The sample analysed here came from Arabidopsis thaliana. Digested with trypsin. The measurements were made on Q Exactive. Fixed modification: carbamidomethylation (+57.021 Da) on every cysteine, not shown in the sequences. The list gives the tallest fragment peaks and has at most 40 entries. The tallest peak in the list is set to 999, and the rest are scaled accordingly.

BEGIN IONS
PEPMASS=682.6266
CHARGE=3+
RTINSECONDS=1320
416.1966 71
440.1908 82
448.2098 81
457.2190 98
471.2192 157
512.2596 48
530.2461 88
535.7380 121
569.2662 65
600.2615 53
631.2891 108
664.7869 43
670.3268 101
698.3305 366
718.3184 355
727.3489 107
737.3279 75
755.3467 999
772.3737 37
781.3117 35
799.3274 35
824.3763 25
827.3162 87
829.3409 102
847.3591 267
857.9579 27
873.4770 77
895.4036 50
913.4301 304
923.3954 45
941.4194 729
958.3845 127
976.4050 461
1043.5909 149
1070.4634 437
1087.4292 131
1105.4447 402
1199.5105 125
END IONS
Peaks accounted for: b9 at 755.3467, b10 at 941.4194, y8 at 976.4050, b11 at 1070.4634, y9 at 1105.4447, b8 at 698.3305, y6 at 718.3184, a10 at 913.4301, y7 at 847.3591, b10^2 at 471.2192, y9-H2O at 1087.4292, y8-H2O at 958.3845, b12 at 1199.5105, b11^2 at 535.7380, y5 at 631.2891, a9 at 727.3489, y7-H2O at 829.3409, a8 at 670.3268, y4 at 530.2461, internal STNH at 440.1908, b9-H2O at 737.3279, y3 at 416.1966, b12^2 at 600.2615, b6 at 512.2596, b13^2 at 664.7869
Peptide call: RPGGGSGEGWEEESTNHPY
Estimated confidence: 0.99
Mods: none; Chemical formula: C86H120N26O33; Explained intensity: 88%; Stretches of unproven order: R1-S6, G7-E8, H17-Y19